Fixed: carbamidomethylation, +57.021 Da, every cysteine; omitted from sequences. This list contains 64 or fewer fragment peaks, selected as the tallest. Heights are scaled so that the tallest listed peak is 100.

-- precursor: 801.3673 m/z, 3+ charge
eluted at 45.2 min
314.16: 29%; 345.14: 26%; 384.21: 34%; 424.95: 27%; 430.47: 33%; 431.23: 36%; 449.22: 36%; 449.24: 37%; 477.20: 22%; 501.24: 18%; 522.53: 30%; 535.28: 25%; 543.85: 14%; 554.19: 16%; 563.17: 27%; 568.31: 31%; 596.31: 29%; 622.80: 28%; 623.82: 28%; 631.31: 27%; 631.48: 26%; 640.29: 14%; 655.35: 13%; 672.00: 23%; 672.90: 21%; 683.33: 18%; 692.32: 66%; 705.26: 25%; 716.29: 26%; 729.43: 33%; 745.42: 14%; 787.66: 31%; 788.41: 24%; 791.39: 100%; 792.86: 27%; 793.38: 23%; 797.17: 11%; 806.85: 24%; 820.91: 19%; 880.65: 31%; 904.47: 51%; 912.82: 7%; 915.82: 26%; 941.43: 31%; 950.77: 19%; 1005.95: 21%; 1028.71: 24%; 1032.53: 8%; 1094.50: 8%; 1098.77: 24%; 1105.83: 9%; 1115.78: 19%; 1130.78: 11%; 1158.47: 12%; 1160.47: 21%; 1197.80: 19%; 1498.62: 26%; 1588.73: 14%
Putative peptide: ITSFFSMDGGDPDQIVDQGTGSK
Est. probability: 90%
Molecular formula: C102H156N26O39S; Theoretical neutral mass: 2401.0744 Da; Mass error: +2.4 ppm; Bonds covered: 10 of 22; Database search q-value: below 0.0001; Measured neutral mass: 2401.080 Da; Residues the ladder does not order: I1-T2, S3-F4, D8-D11, P12-D13, D17-K23
Annotation: 431.23 is b4-H2O, 449.24 is b4, 568.31 is a5, 596.31 is b5, 622.80 is y12^2, 683.33 is b6, 692.32 is y7, 791.39 is y8, 904.47 is y9, 1032.53 is y10, 1094.50 is y21^2, 1158.47 is b11, 1498.62 is b14, 1588.73 is y16

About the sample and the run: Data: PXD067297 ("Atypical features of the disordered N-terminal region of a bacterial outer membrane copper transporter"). Organism: Caulobacter vibrioides NA1000. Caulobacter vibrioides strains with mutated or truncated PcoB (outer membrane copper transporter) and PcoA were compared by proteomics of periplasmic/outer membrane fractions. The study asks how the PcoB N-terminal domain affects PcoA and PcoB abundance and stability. The sample: strain: NA1000; medium: PYE. enzyme=trypsin. These spectra were measured on timsTOF Pro.